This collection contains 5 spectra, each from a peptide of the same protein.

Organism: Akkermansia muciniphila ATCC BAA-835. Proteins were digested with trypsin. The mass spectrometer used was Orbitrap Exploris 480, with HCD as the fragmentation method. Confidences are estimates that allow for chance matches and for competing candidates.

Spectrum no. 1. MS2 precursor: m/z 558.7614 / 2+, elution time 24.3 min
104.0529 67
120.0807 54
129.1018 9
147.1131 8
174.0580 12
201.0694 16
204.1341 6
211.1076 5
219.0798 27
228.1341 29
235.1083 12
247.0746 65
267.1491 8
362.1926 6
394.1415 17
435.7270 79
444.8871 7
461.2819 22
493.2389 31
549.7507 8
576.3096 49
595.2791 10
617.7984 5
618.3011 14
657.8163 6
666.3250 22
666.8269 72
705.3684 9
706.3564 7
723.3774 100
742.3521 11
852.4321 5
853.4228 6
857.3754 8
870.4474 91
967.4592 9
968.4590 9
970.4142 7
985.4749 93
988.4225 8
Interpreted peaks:
- 723.3774: y6
- 985.4749: y8
- 870.4474: y7
- 435.7270: y7²⁺
- 104.0529: immonium M
- 247.0746: b2
- 120.0807: immonium F
- 576.3096: y5
- 493.2389: y8²⁺
- 219.0798: a2
- 461.2819: y4
- 394.1415: b3
- 968.4590: y8-H2O isotope
- 967.4592: y8-H2O
- 705.3684: y6-H2O
- 129.1018: y1-H2O
- 147.1131: y1
- 549.7507: precursor-H2O²⁺
- 970.4142: b8
- 706.3564: y6-NH3
- 362.1926: y6²⁺
- 204.1341: y2
- 853.4228: y7-NH3
- 852.4321: y7-H2O
ID: MDFFDRTGK (0.99)

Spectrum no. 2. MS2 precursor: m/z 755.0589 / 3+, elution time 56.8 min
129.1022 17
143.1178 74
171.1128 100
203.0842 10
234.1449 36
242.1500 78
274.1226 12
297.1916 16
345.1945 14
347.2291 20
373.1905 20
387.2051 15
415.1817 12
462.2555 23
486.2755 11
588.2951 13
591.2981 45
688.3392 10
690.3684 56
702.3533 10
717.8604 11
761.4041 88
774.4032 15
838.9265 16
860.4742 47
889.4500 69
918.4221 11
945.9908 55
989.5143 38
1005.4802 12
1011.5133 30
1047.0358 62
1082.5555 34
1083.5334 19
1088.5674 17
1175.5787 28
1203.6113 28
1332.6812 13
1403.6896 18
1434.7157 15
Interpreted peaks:
- 171.1128: b2
- 761.4041: y7
- 242.1500: b3
- 143.1178: a2
- 889.4500: y16²⁺
- 1047.0358: y19²⁺
- 690.3684: y6
- 945.9908: y17²⁺
- 860.4742: y8
- 591.2981: y5
- 989.5143: y9
- 234.1449: y2
- 1082.5555: y20²⁺
- 1011.5133: y18²⁺
- 1175.5787: b11
- 1203.6113: y11
- 462.2555: y4
- 373.1905: b4
- 347.2291: y3
- 1403.6896: b13
- 129.1022: y1-H2O
- 838.9265: y15²⁺
- 387.2051: AAML internal
- 1434.7157: y13
- 774.4032: y14²⁺
- 345.1945: a4
- 588.2951: b11²⁺
- 415.1817: AVED internal
- 274.1226: AAM internal
- 717.8604: y13²⁺
- 486.2755: b5
- 203.0842: AM internal
- 702.3533: b13²⁺
ID: VAAMLTELCKDVEVAVEDISK (0.99)

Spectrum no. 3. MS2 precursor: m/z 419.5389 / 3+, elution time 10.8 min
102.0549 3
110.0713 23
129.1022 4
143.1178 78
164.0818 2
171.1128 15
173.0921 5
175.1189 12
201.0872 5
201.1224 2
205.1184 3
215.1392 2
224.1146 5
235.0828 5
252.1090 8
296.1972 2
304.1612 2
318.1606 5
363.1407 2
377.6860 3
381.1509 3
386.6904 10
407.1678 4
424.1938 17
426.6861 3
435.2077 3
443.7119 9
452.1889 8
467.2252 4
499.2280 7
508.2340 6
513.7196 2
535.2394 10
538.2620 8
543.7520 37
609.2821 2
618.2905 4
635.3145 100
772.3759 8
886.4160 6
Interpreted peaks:
- 635.3145: y5
- 143.1178: a2
- 543.7520: y9²⁺
- 110.0713: immonium H
- 171.1128: b2
- 175.1189: y1
- 535.2394: y9-NH3²⁺
- 386.6904: y6²⁺
- 443.7119: y7²⁺
- 538.2620: y4
- 452.1889: AENH internal
- 772.3759: y6
- 252.1090: NH internal
- 499.2280: y8-H2O²⁺
- 508.2340: y8²⁺
- 886.4160: y7
- 201.0872: AE internal
- 224.1146: NH-CO internal
- 173.0921: AE-CO internal
- 318.1606: y5²⁺
- 467.2252: y3
- 618.2905: y5-NH3
- 381.1509: ENH internal
- 377.6860: y6-H2O²⁺
- 102.0549: immonium E
- 304.1612: y2
- 363.1407: ENH-H2O internal
ID: GLAENHPAYER (0.99)

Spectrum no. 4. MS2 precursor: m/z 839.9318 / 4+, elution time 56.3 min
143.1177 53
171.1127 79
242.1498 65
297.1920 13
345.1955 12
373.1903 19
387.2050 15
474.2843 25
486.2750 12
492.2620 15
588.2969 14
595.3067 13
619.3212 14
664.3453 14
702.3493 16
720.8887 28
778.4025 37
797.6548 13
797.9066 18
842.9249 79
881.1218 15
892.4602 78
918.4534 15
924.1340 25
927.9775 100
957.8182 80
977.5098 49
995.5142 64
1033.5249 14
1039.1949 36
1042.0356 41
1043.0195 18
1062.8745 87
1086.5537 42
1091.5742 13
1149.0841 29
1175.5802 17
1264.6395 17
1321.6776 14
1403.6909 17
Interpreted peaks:
- 927.9775: y15²⁺
- 1062.8745: y27³⁺
- 957.8182: y24³⁺
- 171.1127: b2
- 842.9249: y13²⁺
- 892.4602: y14²⁺
- 242.1498: b3
- 995.5142: y25³⁺
- 143.1177: a2
- 977.5098: y16²⁺
- 1086.5537: y28³⁺
- 1042.0356: y17²⁺
- 778.4025: y12²⁺
- 1039.1949: y26³⁺
- 1149.0841: y19²⁺
- 720.8887: y11²⁺
- 474.2843: y3
- 924.1340: y23³⁺
- 373.1903: b4
- 1403.6909: b13
- 1264.6395: y21²⁺
- 1175.5802: b11
- 702.3493: b13²⁺
- 881.1218: y22³⁺
- 492.2620: y7²⁺
- 387.2050: AAML internal
- 664.3453: y10²⁺
- 588.2969: b11²⁺
- 1033.5249: y17-NH3²⁺
- 1091.5742: y18²⁺
- 595.3067: y14³⁺
- 345.1955: a4
- 486.2750: b5
ID: VAAMLTELCKDVEVAVEDISKETRHDLWR (0.99)

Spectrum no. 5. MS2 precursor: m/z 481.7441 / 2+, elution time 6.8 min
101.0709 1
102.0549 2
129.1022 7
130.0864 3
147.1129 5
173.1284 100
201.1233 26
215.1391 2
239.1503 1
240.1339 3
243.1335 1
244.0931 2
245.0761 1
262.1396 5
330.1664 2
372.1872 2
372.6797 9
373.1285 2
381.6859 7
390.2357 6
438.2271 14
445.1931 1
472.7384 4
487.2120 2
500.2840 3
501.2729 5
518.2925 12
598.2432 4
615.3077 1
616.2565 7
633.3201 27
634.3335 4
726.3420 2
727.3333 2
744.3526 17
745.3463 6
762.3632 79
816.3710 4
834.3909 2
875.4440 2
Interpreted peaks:
- 173.1284: a2
- 762.3632: y6
- 633.3201: y5
- 201.1233: b2
- 744.3526: y6-H2O
- 438.2271: y7²⁺
- 518.2925: y4
- 372.6797: y6-H2O²⁺
- 129.1022: y1-H2O
- 381.6859: y6²⁺
- 390.2357: y3
- 262.1396: y2
- 147.1129: y1
- 472.7384: precursor-H2O²⁺
- 816.3710: b7
- 500.2840: y4-H2O
- 130.0864: y1-NH3
- 875.4440: y7
- 487.2120: DQKD internal
- 330.1664: b3
- 215.1391: LE-CO internal
- 102.0549: immonium E
- 244.0931: DQ internal
- 372.1872: DQK internal
- 101.0709: immonium Q
- 243.1335: LE internal
- 445.1931: b4
- 615.3077: y5-H2O
- 245.0761: ED internal
ID: SLEDQKDK (0.99)

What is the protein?
Transcriptional regulator, MarR family with acetyltransferase activity (Amuc_0834, B2UQD2).

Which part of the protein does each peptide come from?
MDFFDRTGK (1-9), SLEDQKDK (86-93), VAAMLTELCKDVEVAVEDISK (107-127), VAAMLTELCKDVEVAVEDISKETRHDLWR (107-135), GLAENHPAYER (297-307).

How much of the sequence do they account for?
57/318 residues (18%).